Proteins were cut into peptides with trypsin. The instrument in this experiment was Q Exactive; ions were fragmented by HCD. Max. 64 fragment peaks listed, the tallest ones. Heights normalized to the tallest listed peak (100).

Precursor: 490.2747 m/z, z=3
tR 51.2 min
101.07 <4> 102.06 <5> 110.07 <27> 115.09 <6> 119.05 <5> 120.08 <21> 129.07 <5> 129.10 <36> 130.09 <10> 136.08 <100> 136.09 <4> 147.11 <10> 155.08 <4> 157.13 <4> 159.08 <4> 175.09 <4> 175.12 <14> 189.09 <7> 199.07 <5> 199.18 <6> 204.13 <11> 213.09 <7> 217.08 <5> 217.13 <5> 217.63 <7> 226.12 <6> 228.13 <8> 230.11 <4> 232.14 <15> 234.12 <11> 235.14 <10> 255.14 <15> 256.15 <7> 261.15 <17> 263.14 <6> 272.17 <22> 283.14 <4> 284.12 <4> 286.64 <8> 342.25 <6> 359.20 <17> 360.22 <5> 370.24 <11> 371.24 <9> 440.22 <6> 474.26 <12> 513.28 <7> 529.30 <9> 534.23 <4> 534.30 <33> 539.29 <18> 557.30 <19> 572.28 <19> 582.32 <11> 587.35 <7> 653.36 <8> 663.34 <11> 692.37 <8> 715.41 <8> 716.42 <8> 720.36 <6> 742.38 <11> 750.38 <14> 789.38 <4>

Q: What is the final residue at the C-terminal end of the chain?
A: Lysine (K).

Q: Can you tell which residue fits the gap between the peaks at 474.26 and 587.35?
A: It works out to 113.09, which fits leucine or isoleucine (L/I) (residue mass 113.08).

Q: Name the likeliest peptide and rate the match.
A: KAGIPDATGAINVNK
How sure: firm

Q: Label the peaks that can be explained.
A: y1 (147.11); y2 (261.15); y3 (360.22); y4 (474.26); y5 (587.35); y7 (715.41); b4 (370.24); b6 (582.32); b7 (653.36); y1-H2O (129.10); y1-NH3 (130.09); b3-H2O^2 (120.08); a4 (342.25)